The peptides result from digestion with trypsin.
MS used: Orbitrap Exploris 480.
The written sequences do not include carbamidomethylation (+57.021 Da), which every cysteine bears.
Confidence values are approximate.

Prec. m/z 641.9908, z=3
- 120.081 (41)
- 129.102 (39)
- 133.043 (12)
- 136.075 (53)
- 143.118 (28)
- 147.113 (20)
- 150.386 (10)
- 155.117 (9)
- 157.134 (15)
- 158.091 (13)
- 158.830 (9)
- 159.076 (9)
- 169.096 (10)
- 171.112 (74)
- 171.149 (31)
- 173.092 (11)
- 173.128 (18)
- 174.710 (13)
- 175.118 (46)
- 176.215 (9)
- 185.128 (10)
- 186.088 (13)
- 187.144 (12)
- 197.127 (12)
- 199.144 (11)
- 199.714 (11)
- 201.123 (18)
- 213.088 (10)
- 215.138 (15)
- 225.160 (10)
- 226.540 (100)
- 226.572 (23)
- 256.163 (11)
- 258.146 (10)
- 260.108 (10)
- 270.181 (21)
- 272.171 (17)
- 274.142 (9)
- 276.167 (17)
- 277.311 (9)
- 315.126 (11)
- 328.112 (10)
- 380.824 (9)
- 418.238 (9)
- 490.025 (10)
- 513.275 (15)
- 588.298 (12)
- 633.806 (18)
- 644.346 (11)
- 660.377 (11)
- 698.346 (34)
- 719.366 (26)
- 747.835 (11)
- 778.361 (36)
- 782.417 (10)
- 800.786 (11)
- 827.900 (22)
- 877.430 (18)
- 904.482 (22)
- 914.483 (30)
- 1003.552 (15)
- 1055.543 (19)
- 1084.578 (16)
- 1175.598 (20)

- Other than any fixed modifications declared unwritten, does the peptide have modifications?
  No reportable modification.

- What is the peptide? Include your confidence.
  {"VAVVCGYGDVGKGSAESLR": "99%"}

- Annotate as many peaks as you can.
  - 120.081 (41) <n/a>
- 129.102 (39) <n/a>
- 133.043 (12) <imm(C(cam))>
- 136.075 (53) <imm(Y)>
- 143.118 (28) <a2>
- 147.113 (20) <n/a>
- 150.386 (10) <n/a>
- 155.117 (9) <n/a>
- 157.134 (15) <n/a>
- 158.091 (13) <y1-NH3>
- 158.830 (9) <n/a>
- 159.076 (9) <n/a>
- 169.096 (10) <n/a>
- 171.112 (74) <b2>
- 171.149 (31) <n/a>
- 173.092 (11) <n/a>
- 173.128 (18) <n/a>
- 174.710 (13) <n/a>
- 175.118 (46) <y1>
- 176.215 (9) <n/a>
- 185.128 (10) <n/a>
- 186.088 (13) <n/a>
- 187.144 (12) <n/a>
- 197.127 (12) <n/a>
- 199.144 (11) <n/a>
- 199.714 (11) <n/a>
- 201.123 (18) <n/a>
- 213.088 (10) <n/a>
- 215.138 (15) <n/a>
- 225.160 (10) <n/a>
- 226.540 (100) <n/a>
- 226.572 (23) <n/a>
- 256.163 (11) <n/a>
- 258.146 (10) <n/a>
- 260.108 (10) <n/a>
- 270.181 (21) <b3>
- 272.171 (17) <n/a>
- 274.142 (9) <n/a>
- 276.167 (17) <n/a>
- 277.311 (9) <n/a>
- 315.126 (11) <n/a>
- 328.112 (10) <n/a>
- 380.824 (9) <n/a>
- 418.238 (9) <n/a>
- 490.025 (10) <n/a>
- 513.275 (15) <n/a>
- 588.298 (12) <y12^2>
- 633.806 (18) <n/a>
- 644.346 (11) <n/a>
- 660.377 (11) <n/a>
- 698.346 (34) <y14^2>
- 719.366 (26) <y7>
- 747.835 (11) <n/a>
- 778.361 (36) <y15^2>
- 782.417 (10) <n/a>
- 800.786 (11) <n/a>
- 827.900 (22) <y16^2>
- 877.430 (18) <y17^2>
- 904.482 (22) <y9>
- 914.483 (30) <n/a>
- 1003.552 (15) <y10>
- 1055.543 (19) <n/a>
- 1084.578 (16) <n/a>
- 1175.598 (20) <y12>